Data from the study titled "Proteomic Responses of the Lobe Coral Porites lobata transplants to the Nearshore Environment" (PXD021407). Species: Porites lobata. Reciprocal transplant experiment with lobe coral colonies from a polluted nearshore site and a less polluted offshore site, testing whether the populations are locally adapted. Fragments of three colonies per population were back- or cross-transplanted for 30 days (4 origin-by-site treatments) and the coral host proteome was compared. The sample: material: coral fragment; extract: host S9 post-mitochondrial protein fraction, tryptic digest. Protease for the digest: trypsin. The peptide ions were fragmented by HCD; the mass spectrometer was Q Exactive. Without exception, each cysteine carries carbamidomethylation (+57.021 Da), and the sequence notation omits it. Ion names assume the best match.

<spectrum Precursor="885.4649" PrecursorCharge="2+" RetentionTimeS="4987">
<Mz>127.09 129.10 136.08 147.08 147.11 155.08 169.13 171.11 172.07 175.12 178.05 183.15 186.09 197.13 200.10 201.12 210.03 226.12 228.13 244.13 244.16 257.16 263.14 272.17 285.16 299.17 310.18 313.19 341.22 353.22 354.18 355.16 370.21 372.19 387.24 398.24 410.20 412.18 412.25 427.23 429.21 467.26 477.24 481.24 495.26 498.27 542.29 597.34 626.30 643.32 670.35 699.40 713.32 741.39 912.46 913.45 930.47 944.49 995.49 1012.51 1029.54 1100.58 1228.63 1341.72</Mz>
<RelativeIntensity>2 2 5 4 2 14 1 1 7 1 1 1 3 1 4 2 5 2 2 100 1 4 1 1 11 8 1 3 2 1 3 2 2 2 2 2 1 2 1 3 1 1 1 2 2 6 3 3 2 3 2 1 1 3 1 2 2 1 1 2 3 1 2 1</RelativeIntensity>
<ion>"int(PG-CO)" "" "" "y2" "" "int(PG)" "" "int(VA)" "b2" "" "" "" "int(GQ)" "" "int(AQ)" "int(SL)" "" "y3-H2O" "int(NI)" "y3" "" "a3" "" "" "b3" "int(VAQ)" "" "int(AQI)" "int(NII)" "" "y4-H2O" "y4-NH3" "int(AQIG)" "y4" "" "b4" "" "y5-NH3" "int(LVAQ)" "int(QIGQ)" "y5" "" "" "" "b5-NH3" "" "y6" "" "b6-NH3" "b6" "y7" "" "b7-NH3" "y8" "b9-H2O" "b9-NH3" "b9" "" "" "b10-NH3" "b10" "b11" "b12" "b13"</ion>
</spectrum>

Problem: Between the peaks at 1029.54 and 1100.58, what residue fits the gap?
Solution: Observed 71.04, residue mass 71.04, matched to alanine (A).

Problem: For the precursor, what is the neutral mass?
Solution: Using (m/z − 1.00728) × 2, the mass is 1768.915 Da.

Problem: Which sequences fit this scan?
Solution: GNIINMSSLVAQIGQPGA - 0.99

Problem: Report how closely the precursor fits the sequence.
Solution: Expected m/z 885.4644; deviation +0.6 ppm.

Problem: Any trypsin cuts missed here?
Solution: Missed sites: 0.